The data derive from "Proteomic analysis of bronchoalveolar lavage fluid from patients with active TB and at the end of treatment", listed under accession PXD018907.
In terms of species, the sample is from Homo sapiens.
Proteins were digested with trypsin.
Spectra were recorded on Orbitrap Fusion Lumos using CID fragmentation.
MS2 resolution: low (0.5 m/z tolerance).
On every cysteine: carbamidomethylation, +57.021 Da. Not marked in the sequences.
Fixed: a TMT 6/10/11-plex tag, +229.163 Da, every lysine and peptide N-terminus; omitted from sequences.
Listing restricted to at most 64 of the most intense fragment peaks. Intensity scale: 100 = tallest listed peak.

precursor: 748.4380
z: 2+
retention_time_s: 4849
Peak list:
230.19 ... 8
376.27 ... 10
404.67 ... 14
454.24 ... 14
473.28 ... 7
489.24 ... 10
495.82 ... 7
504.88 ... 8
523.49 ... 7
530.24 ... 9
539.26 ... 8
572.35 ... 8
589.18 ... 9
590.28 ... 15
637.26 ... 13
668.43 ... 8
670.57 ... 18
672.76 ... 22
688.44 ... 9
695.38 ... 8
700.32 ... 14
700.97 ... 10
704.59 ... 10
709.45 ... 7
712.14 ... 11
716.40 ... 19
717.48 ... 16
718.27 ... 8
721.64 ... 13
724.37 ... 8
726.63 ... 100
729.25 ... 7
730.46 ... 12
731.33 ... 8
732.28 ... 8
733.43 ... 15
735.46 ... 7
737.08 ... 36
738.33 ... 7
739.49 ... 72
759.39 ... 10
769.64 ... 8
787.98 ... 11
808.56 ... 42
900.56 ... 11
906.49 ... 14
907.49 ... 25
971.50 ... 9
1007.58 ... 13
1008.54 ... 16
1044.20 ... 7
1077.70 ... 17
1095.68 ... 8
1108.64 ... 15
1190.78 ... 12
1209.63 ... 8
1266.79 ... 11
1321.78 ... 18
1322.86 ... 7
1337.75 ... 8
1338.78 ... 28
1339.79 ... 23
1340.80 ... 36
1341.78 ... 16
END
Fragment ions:
m/z 688.44: y6
m/z 759.39: y7
m/z 906.49: y8
m/z 1007.58: y9
m/z 1108.64: y10
m/z 1209.63: y11
m/z 489.24: b3
m/z 590.28: b4
m/z 808.56: b6
m/z 907.49: b7
m/z 1008.54: b8
m/z 1095.68: b9
m/z 1321.78: b11
m/z 709.45: a5
m/z 739.49: precursor-H2O^2
m/z 1322.86: b11+i
Proposed peptide: GTTTFAVTSILR (very high, 99%)
Mods: only the fixed ones
Calculated mass: 1494.8609 Da
Intensity explained: 30%
Residues whose order the peaks leave open: none